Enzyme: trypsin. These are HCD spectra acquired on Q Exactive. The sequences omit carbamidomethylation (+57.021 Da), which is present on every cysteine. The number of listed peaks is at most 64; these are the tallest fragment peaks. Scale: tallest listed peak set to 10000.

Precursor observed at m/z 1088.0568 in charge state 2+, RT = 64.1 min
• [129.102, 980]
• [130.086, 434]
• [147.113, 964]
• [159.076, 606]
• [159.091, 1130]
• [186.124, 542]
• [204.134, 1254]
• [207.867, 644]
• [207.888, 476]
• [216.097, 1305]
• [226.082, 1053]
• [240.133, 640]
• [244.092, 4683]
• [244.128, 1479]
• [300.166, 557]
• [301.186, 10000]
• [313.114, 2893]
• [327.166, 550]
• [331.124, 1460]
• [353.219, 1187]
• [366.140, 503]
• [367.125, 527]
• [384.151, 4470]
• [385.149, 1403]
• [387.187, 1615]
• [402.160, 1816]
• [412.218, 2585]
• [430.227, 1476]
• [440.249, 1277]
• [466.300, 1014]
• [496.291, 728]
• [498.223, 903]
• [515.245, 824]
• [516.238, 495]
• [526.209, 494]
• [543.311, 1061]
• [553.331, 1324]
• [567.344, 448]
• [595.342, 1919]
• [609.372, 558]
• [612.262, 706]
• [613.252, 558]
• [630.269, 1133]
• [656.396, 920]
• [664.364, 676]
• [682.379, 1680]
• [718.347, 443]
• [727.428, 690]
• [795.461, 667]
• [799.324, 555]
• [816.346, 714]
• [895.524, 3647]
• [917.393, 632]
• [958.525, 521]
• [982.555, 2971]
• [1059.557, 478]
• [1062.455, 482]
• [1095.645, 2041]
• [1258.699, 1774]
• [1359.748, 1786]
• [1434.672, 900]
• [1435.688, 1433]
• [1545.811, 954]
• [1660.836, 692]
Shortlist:
  NESALDWTYLSPAALLEPGK - secure
Modified residues: none; Precursor mass error: +4.4 ppm; Explained intensity: 79%; Cleavages seen: 17 of 19; Residues the ladder does not order: N1-E2, P12-A13
Fragment annotation: y3 (301.186), b2 (244.092), b4-H2O (384.151), y9 (895.524), y10 (982.555), b3-H2O (313.114), y4-H2O (412.218), y11 (1095.645), internal PAALLE (595.342), b4 (402.160), y13 (1359.748), y12 (1258.699), internal SALD (387.187), y4 (430.227), b3 (331.124), a2 (216.097), y2 (204.134), internal PAAL (353.219), b6 (630.269), W immonium (159.091), y5 (543.311), b2-H2O (226.082), internal PAALL (466.300), y1-H2O (129.102), y1 (147.113), y14 (1545.811), y6 (656.396), b5-NH3 (498.223), b5 (515.245), b7 (816.346), b6-H2O (612.262), y15 (1660.836), y7 (727.428), internal PAA (240.133), b8 (917.393), internal SA (159.076), b6-NH3 (613.252), b7-NH3 (799.324), internal SPAA (327.166), y2-H2O (186.124), b9-H2O (1062.455), y1-NH3 (130.086)